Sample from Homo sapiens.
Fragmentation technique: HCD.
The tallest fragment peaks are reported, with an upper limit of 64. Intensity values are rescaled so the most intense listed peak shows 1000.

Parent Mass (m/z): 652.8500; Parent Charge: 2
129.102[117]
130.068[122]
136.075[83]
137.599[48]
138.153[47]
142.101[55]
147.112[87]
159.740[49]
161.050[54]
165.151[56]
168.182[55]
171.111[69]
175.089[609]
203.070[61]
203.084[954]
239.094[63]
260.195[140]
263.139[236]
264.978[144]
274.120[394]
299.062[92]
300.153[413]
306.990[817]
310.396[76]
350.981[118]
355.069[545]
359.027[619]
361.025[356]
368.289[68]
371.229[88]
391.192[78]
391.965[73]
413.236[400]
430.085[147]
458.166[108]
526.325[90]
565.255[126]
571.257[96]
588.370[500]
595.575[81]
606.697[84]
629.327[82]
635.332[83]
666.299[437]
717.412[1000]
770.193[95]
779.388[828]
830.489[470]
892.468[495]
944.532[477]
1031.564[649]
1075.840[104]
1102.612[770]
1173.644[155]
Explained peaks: y1 (147.112) | y2 (260.195) | y5 (588.370) | y6 (717.412) | y7 (830.489) | y8 (944.532) | y9 (1031.564) | y10 (1102.612) | y11 (1173.644) | b2 (203.084) | b3 (274.120) | y1-H2O (129.102) | y3-NH3 (371.229) | b5-NH3 (458.166) | b6-NH3 (571.257) | a2 (175.089)
Top hit: MAASNLESLQLK 90%
Monoisotopic mass: 1303.6806 Da; Bonds covered: 9 of 11; From protein: E3 ubiquitin-protein ligase DZIP3 (DZIP3, Q86Y13); Protein positions: 895-906